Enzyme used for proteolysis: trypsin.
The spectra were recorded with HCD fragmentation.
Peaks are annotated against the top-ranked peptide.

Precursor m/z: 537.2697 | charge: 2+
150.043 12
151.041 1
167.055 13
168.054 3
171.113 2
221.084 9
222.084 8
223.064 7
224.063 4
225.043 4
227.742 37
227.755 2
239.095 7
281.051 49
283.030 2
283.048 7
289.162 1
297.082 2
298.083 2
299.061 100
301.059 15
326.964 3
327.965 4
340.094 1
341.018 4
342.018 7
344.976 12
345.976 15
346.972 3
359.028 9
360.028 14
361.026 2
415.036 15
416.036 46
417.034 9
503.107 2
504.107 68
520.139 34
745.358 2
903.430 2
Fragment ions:
- 171.113: b(2)
- 289.162: y(3)
- 745.358: y(9)
- 903.430: y(11)
Plausible peptides:
* VASAGGGIGDGGR	0.90
Modified residues: none
Theoretical neutral mass: 1072.5261 Da
Error: -1.2 ppm
Intensity explained: 1%
Backbone bonds with an ion: 3 of 12
Observed mass: 1072.525 Da
Order not fixed by the main ion series: V1-A2, S3-A4, G5-D10, G11-R13